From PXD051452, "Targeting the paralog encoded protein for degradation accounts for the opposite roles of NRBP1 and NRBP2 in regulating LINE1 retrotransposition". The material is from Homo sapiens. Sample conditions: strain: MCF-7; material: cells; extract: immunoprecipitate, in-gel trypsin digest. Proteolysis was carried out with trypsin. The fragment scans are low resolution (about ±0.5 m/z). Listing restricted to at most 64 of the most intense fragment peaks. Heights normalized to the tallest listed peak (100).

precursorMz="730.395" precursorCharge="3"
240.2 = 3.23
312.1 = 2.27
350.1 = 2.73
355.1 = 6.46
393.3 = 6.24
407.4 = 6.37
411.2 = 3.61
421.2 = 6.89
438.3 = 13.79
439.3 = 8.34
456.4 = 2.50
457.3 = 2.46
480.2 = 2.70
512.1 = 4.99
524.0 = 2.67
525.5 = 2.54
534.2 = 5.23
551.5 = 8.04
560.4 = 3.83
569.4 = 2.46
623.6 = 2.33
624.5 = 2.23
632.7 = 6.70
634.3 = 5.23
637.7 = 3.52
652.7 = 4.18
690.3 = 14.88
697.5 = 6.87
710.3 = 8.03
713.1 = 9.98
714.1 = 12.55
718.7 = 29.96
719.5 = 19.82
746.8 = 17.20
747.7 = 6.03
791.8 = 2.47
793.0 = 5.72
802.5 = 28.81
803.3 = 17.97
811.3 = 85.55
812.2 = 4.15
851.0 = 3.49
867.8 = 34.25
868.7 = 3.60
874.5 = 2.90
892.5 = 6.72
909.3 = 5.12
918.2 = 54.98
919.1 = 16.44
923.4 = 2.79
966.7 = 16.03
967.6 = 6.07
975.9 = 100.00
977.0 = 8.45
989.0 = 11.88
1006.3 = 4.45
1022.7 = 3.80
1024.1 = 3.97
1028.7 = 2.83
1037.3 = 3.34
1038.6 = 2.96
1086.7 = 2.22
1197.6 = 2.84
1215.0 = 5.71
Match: (+26)-VNDTIQIDLETGKITDFIK
Posterior probability: 0.85
Other candidates: none
PTMs: an acetaldehyde adduct on the N-terminus | Calculated monoisotopic mass: 2188.1627 Da | Explained intensity: 54% | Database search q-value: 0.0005 | Species: Homo sapiens | Order not shown by the fragments: V1-N2, D8-L9, T11-D16, F17-K19
Identified fragments:
- 240.2: b2
- 355.1: b3
- 407.4: y3
- 438.3: b4-H2O
- 456.4: b4
- 512.1: y9++
- 569.4: b5
- 690.3: y12++
- 697.5: b6
- 746.8: y13++
- 811.3: y14++
- 867.8: y15++
- 918.2: y16++
- 966.7: y17-H2O++
- 975.9: y17++
- 1022.7: y9
- 1038.6: b9